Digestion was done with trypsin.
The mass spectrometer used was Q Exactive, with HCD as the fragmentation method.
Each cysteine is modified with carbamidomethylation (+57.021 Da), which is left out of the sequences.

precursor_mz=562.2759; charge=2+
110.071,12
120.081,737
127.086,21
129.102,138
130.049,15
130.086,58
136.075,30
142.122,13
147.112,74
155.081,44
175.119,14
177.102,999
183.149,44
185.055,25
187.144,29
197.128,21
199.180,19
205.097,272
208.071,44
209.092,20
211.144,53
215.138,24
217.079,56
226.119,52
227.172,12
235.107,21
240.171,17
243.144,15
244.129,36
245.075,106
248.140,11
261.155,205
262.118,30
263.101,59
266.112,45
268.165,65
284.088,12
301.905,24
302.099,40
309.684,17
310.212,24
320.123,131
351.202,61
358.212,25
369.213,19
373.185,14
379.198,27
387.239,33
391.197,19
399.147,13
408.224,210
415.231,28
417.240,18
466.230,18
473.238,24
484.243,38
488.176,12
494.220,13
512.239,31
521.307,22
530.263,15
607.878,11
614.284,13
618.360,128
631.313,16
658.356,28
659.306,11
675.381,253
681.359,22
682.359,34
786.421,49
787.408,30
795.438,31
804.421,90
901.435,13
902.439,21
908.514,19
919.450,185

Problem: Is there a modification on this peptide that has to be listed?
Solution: No modification to report.

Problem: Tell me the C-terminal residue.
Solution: It is lysine (K).

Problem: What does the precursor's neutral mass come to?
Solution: 1122.537 Da [(m/z − 1.00728) × 2].

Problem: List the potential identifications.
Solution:
1. GFDEGPLFNK [99%]

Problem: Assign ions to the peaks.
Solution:
120.081 → immonium F
127.086 → GP-CO internal
129.102 → y1-H2O
130.086 → y1-NH3
147.112 → y1
155.081 → GP internal
177.102 → a2
183.149 → PL-CO internal
205.097 → b2
211.144 → PL internal
217.079 → DE-CO internal
235.107 → FD-CO internal
243.144 → y2-H2O
244.129 → y2-NH3
245.075 → DE internal
261.155 → y2
262.118 → FN internal
263.101 → FD internal
268.165 → GPL internal
284.088 → DEG-H2O internal
302.099 → DEG internal
309.684 → y5^2
320.123 → b3
358.212 → PLF internal
391.197 → y3-NH3
399.147 → DEGP internal
408.224 → y3
415.231 → GPLF internal
488.176 → b5-H2O
521.307 → y4
618.360 → y5
658.356 → y6-NH3
675.381 → y6
804.421 → y7
901.435 → y8-H2O
919.450 → y8

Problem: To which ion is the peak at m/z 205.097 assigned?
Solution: Ion: b2. m/z: 205.097. Corresponds to the first 2 residues (GF), charge 1+.

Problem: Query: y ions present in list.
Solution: y1, y2, y3, y4, y5, y6, y7 and y8.

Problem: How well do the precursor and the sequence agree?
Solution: The m/z calculates to 562.2746, so the error is +2.4 ppm.

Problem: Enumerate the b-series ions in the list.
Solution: b2 and b3.